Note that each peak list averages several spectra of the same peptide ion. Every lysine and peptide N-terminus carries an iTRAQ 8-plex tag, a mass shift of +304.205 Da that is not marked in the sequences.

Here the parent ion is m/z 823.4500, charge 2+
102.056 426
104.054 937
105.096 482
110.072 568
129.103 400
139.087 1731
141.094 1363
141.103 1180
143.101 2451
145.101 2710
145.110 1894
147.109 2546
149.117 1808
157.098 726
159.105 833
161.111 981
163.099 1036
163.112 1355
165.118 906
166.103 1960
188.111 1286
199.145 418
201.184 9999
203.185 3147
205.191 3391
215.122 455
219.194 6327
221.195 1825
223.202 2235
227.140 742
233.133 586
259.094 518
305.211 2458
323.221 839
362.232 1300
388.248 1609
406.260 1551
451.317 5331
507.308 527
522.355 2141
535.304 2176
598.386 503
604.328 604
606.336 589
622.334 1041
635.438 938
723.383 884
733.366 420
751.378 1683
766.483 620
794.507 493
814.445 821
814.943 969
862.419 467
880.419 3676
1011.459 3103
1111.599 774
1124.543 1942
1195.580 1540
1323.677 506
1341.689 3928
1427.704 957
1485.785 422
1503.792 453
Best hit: TESEEMLAK
Confidence: 99%
Alternative assignments: none
Matched intensity: 34%
Bonds covered: 8 of 8
Residues whose order the peaks leave open: none
Ion assignments: y1 at 451.32 | y2 at 522.36 | y3 at 635.44 | y4 at 766.48 | y7 at 1111.60 | b1 at 406.26 | b2 at 535.30 | b3 at 622.33 | b4 at 751.38 | b5 at 880.42 | b6 at 1011.46 | b7 at 1124.54 | b8 at 1195.58 | b3-H2O at 604.33 | b4-H2O at 733.37 | a2 at 507.31 | a4 at 723.38 | prec-H2O^2+ at 814.45 | prec-NH3^2+ at 814.94 | imm. E at 102.06 | imm. M at 104.05 | intact tag at 305.21

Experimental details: Sample species: Escherichia coli. Precursors were fragmented using HCD.